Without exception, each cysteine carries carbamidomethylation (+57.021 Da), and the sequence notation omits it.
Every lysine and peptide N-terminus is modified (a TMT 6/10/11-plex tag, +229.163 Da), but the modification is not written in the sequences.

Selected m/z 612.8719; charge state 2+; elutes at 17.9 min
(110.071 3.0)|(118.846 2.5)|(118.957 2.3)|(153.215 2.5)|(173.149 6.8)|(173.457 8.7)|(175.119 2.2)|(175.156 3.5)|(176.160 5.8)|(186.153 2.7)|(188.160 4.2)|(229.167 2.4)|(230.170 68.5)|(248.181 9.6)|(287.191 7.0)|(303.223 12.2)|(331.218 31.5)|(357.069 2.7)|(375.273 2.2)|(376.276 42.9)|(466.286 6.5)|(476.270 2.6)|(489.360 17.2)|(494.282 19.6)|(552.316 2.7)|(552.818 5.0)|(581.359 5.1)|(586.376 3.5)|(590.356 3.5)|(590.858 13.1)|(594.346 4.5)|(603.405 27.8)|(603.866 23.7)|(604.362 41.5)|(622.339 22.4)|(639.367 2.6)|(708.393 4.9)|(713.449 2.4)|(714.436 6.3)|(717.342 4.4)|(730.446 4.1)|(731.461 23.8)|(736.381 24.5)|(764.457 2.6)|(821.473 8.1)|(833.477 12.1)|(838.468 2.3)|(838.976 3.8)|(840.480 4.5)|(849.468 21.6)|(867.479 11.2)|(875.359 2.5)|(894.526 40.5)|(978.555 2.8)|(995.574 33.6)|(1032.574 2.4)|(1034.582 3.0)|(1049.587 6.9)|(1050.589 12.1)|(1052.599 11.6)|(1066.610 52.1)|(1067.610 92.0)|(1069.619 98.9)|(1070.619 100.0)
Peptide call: YTGANLK
Match confidence: uncertain, 50%
Other candidates: TYGANLK [outside chance, 30%]
These differ by one swap of neighbours.
Precursor neutral mass: 1223.729 Da
Peak labels, taking the likeliest candidate:
376.276  y(1)
489.360  y(2)
603.405  y(3)
731.461  y(5)
494.282  b(2)
622.339  b(4)
736.381  b(5)
849.468  b(6)
586.376  y(3)-NH3
714.436  y(5)-NH3
476.270  b(2)-H2O
466.286  a(2)
594.346  a(4)
708.393  a(5)
821.473  a(6)
603.866  parent-H2O²⁺
604.362  parent-NH3²⁺
230.170  whole tag

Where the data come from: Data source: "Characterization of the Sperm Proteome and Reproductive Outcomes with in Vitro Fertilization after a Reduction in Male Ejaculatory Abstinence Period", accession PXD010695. organism=Homo sapiens. Sample conditions: material: sperm from semen; clinical group: normal. The proteins underwent trypsin digestion. Instrument: Orbitrap Fusion (fragmentation by HCD).